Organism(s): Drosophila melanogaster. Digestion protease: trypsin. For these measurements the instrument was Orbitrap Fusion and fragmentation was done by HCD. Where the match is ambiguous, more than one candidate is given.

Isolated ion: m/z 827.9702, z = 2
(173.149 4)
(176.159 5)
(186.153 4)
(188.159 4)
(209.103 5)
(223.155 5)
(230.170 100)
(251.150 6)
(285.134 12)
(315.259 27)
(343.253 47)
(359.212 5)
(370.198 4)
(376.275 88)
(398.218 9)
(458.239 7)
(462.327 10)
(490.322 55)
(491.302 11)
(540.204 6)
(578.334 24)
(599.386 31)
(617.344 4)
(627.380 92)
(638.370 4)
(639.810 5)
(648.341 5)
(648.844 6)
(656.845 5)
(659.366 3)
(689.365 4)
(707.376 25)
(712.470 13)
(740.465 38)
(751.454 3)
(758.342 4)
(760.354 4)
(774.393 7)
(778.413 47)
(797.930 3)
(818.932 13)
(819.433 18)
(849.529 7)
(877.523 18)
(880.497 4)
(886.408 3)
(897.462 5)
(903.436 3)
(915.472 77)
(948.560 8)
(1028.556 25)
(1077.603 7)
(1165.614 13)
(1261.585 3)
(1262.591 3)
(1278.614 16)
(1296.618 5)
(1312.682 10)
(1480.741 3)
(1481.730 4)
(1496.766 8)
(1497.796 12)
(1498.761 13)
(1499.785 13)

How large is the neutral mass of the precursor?
With 1.00728 as the proton mass, (m/z − 1.00728) × 2 = 1653.926 Da.

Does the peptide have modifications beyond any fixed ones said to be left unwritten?
Yes. Modification list: a TMT 6/10/11-plex tag on the N-terminus and a TMT 6/10/11-plex tag on K10.

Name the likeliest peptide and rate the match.
[TMT6plex]-IFHIHAESDK[TMT6plex] (0.99)

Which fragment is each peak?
{"376.28": "y1", "491.30": "y2", "578.33": "y3", "707.38": "y4", "778.41": "y5", "915.47": "y6", "458.24": "y6^2", "1028.56": "y7", "1165.61": "y8", "1312.68": "y9", "656.85": "y9^2", "343.25": "b1", "490.32": "b2", "627.38": "b3", "740.47": "b4", "877.52": "b5", "948.56": "b6", "1077.60": "b7", "689.37": "y4-H2O", "897.46": "y6-H2O", "315.26": "a1", "462.33": "a2", "599.39": "a3", "712.47": "a4", "849.53": "a5", "209.10": "int(HA)", "223.16": "int(HI-CO)", "251.15": "int(HI)", "285.13": "int(FH)", "398.22": "int(FHI)", "230.17": "cleaved tag"}